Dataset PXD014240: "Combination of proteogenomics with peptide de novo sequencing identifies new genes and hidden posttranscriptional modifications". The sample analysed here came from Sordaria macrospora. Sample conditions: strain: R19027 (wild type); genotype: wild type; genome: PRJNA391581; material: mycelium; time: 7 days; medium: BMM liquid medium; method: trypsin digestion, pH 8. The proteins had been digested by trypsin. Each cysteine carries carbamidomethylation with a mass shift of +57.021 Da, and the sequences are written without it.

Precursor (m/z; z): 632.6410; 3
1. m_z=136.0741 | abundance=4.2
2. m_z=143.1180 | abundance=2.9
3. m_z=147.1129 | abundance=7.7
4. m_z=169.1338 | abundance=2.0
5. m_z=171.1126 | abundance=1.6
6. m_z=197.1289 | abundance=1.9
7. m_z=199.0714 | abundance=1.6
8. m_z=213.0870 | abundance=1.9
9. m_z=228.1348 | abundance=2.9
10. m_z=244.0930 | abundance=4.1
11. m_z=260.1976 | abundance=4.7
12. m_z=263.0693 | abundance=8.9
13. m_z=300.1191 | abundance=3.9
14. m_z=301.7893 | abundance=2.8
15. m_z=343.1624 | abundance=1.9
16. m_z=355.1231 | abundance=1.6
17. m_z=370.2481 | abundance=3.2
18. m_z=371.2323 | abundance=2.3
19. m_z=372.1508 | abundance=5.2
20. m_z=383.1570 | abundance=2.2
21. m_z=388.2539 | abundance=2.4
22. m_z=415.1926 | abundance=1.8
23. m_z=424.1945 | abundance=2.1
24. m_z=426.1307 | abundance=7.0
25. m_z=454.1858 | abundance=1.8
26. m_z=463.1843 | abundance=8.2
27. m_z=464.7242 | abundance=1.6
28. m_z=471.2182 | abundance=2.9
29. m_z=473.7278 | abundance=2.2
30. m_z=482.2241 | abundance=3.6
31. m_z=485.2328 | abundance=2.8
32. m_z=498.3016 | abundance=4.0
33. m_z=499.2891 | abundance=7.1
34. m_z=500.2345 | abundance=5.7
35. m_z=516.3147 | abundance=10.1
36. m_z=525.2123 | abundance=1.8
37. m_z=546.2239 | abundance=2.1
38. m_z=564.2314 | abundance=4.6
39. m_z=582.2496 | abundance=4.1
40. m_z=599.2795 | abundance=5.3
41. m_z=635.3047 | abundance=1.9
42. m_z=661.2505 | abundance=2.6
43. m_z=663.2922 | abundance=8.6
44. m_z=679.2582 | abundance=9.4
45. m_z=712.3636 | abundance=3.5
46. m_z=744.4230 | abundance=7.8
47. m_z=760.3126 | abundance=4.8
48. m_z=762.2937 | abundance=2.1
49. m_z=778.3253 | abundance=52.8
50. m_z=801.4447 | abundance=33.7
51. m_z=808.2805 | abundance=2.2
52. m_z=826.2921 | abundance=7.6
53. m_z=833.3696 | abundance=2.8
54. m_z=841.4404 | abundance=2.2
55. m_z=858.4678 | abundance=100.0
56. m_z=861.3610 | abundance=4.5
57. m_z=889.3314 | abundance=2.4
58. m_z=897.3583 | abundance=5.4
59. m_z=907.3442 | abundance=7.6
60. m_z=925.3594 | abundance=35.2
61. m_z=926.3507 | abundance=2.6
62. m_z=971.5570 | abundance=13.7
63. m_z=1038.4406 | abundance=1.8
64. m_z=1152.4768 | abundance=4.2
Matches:
- VPDSTYDM[+15.9949]IGGLDQQIK - very high, 98%
Modifications: oxidation on M8
Error: +1.5 ppm
Intensity explained: 84%
Bond coverage: 12 of 16
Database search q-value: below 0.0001
From protein: 26S proteasome regulatory subunit 8 homolog (SMACR_04125, A0A8S8ZHT0)
Residues: 126-142
Precursor neutral mass: 1894.901 Da
Residues whose order the peaks leave open: V1-P2, D3-T5, L12-D13
Marked peaks:
y8: 858.4678
b7: 778.3253
b8: 925.3594
y7: 801.4447
y9: 971.5570
y4: 516.3147
internal-PDSTYD: 679.2582
internal-DM[+15.9949]: 263.0693
b6: 663.2922
y6: 744.4230
y1: 147.1129
b8-H2O: 907.3442
y4-NH3: 499.2891
internal-YDM[+15.9949]: 426.1307
b5: 500.2345
internal-DQQ: 372.1508
b7-H2O: 760.3126
y2: 260.1976
internal-PDSTY: 564.2314
b8-CH4SO: 861.3610
b11: 1152.4768
Y immonium: 136.0741
internal-DQ: 244.0930
y4-H2O: 498.3016
internal-PDS: 300.1191
b5-H2O: 482.2241
internal-IG-CO: 143.1180
internal-IGG: 228.1348
internal-LDQQ: 485.2328
y3: 388.2539
y3-NH3: 371.2323
y8-NH3: 841.4404
a2: 169.1338
a6: 635.3047
internal-GGLD: 343.1624
b2: 197.1289
internal-PD: 213.0870
b9: 1038.4406
internal-IG: 171.1126